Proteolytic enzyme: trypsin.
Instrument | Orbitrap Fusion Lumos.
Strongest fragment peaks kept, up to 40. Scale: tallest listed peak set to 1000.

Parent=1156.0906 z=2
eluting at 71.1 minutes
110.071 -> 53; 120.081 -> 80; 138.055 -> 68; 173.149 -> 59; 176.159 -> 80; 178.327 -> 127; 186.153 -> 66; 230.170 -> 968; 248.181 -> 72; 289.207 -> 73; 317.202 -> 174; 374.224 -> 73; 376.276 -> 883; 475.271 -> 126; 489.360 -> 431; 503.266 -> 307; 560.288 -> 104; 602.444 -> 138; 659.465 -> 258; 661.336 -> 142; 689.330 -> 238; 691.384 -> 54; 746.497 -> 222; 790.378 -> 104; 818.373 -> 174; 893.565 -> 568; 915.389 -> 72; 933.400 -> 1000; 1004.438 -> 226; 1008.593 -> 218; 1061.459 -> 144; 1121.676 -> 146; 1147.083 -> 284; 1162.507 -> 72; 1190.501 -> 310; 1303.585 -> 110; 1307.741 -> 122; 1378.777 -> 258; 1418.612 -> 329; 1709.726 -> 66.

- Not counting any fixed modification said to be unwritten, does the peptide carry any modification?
  Yep: a TMT 6/10/11-plex tag on the N-terminus, deamidation on Q5 and a TMT 6/10/11-plex tag on K18.

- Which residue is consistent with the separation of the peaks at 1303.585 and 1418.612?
  The spacing of 115.027 matches aspartate (D), whose residue mass is 115.027.

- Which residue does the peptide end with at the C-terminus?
  Lysine (K)

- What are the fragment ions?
  imm(F) at 120.081 | tag ion at 230.170 | a1 at 289.207 | b1 at 317.202 | b2 at 374.224 | y1 at 376.276 | a3 at 475.271 | y2 at 489.360 | b3 at 503.266 | b4 at 560.288 | y3 at 602.444 | y4 at 659.465 | a5 at 661.336 | b5 at 689.330 | y5 at 746.497 | a6 at 790.378 | b6 at 818.373 | y6 at 893.565 | b7-H2O at 915.389 | b7 at 933.400 | b8 at 1004.438 | y7 at 1008.593 | b9 at 1061.459 | y8 at 1121.676 | parent-H2O++ at 1147.083 | a10 at 1162.507 | b10 at 1190.501 | b11 at 1303.585 | y10 at 1307.741 | y11 at 1378.777 | b12 at 1418.612 | b15 at 1709.726

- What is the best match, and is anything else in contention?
    [TMT6plex]-SGEGQ[Deamidated]EDAGELDFSGLLK[TMT6plex] (very strong)

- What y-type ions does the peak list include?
  y1, y2, y3, y4, y5, y6, y7, y8, y10 and y11.

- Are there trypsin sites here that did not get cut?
  None.

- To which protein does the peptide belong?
  Myosin-binding protein C, slow-type (Mybpc1, A0A571BEN1), residues 165 to 182.

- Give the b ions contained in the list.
  b1, b2, b3, b4, b5, b6, b7, b8, b9, b10, b11, b12 and b15.